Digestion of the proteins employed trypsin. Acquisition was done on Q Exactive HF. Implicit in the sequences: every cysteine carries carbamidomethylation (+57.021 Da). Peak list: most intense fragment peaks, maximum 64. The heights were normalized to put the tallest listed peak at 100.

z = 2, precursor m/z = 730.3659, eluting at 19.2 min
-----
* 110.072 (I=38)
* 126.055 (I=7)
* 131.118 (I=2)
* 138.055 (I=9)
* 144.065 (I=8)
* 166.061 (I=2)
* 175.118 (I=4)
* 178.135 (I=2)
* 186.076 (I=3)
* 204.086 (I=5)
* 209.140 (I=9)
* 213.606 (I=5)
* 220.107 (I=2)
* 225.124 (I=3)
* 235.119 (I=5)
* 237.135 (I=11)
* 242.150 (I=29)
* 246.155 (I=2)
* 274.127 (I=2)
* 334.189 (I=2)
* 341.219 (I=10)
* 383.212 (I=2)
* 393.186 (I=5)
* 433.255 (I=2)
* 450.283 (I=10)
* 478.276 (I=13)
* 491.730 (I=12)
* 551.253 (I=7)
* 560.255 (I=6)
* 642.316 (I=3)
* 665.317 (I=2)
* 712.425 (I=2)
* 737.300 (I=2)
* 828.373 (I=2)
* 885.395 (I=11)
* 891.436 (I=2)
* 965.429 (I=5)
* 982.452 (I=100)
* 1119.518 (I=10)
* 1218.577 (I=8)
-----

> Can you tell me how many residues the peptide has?
It has 13 residues.

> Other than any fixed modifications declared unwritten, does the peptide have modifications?
None.

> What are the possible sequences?
IQVHPGGECVHAR, 0.99

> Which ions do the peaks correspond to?
175.118 -> y1 | 246.155 -> y2 | 383.212 -> y3 | 642.316 -> y5 | 828.373 -> y7 | 885.395 -> y8 | 982.452 -> y9 | 491.730 -> y9(2+) | 1119.518 -> y10 | 560.255 -> y10(2+) | 1218.577 -> y11 | 242.150 -> b2 | 341.219 -> b3 | 478.276 -> b4 | 965.429 -> y9-NH3 | 551.253 -> y10-H2O(2+) | 665.317 -> y12-NH3(2+) | 225.124 -> b2-NH3 | 450.283 -> a4 | 209.140 -> int. VH-CO | 235.119 -> int. HP | 237.135 -> int. VH | 334.189 -> int. VHP | 110.072 -> immonium H

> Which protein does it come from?
Cystatin domain-containing protein (DPMN_051146, A0A9D4CI23), residues 61 to 73.

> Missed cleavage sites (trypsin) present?
Missed cleavages: none.

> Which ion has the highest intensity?
Peak m/z 982.452 -> y9: the last 9 residues (PGGECVHAR), charge 1+.

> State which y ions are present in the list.
y1, y2, y3, y5, y7, y8, y9, y10 and y11.